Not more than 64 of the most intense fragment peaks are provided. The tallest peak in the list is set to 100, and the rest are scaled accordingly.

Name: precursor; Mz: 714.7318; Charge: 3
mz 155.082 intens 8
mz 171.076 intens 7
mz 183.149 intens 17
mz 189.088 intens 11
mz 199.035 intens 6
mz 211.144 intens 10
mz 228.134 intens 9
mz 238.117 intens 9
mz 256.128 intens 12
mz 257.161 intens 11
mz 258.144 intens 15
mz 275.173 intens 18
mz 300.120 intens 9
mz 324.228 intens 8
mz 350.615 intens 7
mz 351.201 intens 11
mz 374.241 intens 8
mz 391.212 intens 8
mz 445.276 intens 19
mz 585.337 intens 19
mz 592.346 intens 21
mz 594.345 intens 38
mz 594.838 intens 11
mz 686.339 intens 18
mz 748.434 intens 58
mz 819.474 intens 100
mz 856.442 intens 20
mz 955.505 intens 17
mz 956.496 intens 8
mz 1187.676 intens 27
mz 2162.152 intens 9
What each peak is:
| m/z | ion |
|---|---|
| 155.082 | internal-PG |
| 171.076 | b2-H2O+ |
| 183.149 | internal-PL-CO |
| 189.088 | b2+ |
| 211.144 | internal-PL |
| 228.134 | internal-VQ |
| 238.117 | internal-PGT-H2O |
| 256.128 | internal-PGT |
| 257.161 | y2-H2O+ |
| 258.144 | y2-NH3+ |
| 275.173 | y2+ |
| 300.120 | b3-H2O+ |
| 374.241 | y3+ |
| 445.276 | y4+ |
| 585.337 | y12-H2O++ |
| 592.346 | y5+ |
| 594.345 | y12++ |
| 686.339 | b7+ |
| 748.434 | y7+ |
| 819.474 | y8+ |
| 856.442 | b9+ |
| 955.505 | b10+ |
| 1187.676 | y12+ |
Best match: STESPLAIGVPGTIAGVFAVQK
Est. probability: 90%
Other possibilities: -
Modifications: none | Chemical formula: C97H160N24O30 | Intensity explained: 88% | Bond coverage: 10 of 21 | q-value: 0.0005 | Protein's organism: Flavobacterium johnsoniae | Precursor neutral mass: 2141.174 Da

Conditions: The analysed material came from Flavobacterium johnsoniae. Experimental condition: strain: CJ1827 (streptomycin-resistant derivative of ATCC 17061); material: cell lysate; medium: Casitone Yeast Extract (CYE); extract: anti-GFP co-immunoprecipitation after DSSO cross-linking. The proteins were cleaved with trypsin. The experiment used Q Exactive Plus as its mass spectrometer. Fragments with a clear isotope pattern were recalculated as singly charged ions.